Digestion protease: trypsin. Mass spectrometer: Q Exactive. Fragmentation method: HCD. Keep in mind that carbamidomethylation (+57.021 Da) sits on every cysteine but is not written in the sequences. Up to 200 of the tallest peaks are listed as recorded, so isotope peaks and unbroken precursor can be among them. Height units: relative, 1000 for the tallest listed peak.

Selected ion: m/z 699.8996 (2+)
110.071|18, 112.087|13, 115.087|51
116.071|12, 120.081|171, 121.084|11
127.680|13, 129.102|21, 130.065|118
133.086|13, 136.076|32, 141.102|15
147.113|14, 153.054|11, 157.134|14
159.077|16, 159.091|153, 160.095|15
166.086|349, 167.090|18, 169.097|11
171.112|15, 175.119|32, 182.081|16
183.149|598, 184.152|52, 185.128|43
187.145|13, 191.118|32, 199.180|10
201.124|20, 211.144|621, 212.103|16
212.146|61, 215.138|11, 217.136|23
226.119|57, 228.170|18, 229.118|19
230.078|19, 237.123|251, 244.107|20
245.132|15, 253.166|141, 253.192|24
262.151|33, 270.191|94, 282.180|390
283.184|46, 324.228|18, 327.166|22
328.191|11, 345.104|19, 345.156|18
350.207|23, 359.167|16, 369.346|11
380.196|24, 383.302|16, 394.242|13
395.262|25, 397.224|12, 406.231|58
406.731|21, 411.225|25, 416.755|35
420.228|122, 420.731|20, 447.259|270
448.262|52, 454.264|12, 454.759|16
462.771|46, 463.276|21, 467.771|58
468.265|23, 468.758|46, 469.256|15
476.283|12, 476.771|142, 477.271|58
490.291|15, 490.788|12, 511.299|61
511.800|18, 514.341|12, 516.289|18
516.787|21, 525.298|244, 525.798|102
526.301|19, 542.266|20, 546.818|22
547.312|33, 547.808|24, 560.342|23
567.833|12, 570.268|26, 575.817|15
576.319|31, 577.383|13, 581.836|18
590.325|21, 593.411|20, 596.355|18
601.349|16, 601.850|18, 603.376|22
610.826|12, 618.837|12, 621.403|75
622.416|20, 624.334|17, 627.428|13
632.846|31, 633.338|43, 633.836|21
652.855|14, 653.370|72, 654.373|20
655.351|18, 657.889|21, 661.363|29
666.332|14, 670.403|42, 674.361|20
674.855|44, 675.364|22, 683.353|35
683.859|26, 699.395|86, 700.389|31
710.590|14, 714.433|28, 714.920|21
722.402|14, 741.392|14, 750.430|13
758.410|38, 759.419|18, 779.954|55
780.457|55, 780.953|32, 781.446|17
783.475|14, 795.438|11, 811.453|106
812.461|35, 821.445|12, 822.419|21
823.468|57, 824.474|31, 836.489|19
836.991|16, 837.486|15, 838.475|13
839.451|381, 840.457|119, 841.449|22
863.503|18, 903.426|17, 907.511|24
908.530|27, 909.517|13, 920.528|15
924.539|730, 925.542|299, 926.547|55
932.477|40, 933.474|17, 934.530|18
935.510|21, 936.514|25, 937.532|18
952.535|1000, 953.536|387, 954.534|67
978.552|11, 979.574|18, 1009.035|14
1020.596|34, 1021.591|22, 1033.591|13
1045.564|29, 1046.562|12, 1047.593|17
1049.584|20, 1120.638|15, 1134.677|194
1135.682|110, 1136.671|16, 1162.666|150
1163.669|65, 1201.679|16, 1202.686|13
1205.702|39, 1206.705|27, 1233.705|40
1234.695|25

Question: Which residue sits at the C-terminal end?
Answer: F, phenylalanine.

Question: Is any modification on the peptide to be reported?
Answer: Nope.

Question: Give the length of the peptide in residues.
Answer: It has 12 residues.

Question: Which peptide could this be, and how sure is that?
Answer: LRPQTGWLPLAF
Confidence: very high

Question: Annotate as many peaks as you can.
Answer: immonium R-NH3 112.087, immonium F 120.081, immonium F iso1 121.084, int LA-CO 157.134, int TG 159.077, immonium W 159.091, immonium W iso1 160.095, y1 166.086, y1 iso1 167.090, int LP-CO 183.149, int LP-CO iso1 184.152, int LA 185.128, int LP 211.144, int LP iso1 212.146, int PQ 226.119, y2 237.123, int GW 244.107, b2-NH3 253.166, b2 270.191, int PLA 282.180, int PLA iso1 283.184, int LPL 324.228, int PQT 327.166, int TGW 345.156, y3 350.207, int LPLA 395.262, int WLP 397.224, b7-H2O²⁺ 411.225, b7²⁺ 420.228, b7²⁺ iso1 420.731, y4 447.259, y4 iso1 448.262, b8-H2O²⁺ 467.771, b8²⁺ 476.771, b8²⁺ iso1 477.271, b9-H2O²⁺ 516.289, b9-NH3²⁺ 516.787, b9²⁺ 525.298, b9²⁺ iso1 525.798, b9²⁺ iso2 526.301, y5 560.342, int PQTGW 570.268, b10²⁺ 581.836, b5 596.355, b6 653.370, b6 iso1 654.373, int PQTGWL 683.353, a7 811.453, a7 iso1 812.461, b7-H2O 821.445, b7-NH3 822.419, b7 839.451, b7 iso1 840.457, a8 924.539, a8 iso1 925.542, a8 iso2 926.547, b8-H2O 934.530, b8-NH3 935.510, b8-NH3 iso1 936.514, b8 952.535, b8 iso1 953.536, b8 iso2 954.534, a9 1021.591, b9 1049.584, a10 1134.677, a10 iso1 1135.682, b10 1162.666, b10 iso1 1163.669, b11 1233.705

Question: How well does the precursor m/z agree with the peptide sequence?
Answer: A theoretical m/z of 699.8983 puts the error at +1.9 ppm.

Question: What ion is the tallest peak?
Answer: It is b8 at m/z 952.535: the first 8 residues (LRPQTGWL), charge 1+.